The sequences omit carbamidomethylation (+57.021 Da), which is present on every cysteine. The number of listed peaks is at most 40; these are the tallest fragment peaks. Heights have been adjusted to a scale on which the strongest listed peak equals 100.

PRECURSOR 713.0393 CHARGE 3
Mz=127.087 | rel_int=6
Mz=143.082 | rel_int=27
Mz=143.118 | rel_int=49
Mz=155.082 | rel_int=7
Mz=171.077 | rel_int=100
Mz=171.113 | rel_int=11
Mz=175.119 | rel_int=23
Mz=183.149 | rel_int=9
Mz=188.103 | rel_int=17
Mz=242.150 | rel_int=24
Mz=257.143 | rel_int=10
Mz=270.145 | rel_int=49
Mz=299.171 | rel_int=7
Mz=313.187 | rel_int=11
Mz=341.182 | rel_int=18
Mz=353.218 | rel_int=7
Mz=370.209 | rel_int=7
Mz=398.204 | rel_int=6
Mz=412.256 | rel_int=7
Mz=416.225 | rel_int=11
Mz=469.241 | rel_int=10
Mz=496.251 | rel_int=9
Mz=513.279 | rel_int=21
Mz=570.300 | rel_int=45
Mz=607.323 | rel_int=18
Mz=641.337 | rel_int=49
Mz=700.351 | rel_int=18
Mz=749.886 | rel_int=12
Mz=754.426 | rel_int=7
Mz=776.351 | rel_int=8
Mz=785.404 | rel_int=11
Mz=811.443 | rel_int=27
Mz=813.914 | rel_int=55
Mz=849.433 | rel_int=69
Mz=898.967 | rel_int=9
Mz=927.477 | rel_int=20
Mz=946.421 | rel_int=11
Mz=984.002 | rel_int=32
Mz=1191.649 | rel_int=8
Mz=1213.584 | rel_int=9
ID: GIPGVSGSVGEPGPIGISGPPGAR plus a sodium ion in place of a proton (+21.982 Da), site not determined
Certainty: low
Observed mass: 2136.096 Da
Assignments: y18²⁺ 813.914 | y7 641.337 | a2 143.118 | y22²⁺ 984.002 | y1 175.119 | internal-PGVS 341.182 | b2 171.113 | y17²⁺ 785.404 | b14 1213.584 | y8 754.426 | internal-PGVSG 398.204

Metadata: The protease used was trypsin. Instrument of acquisition: Q Exactive.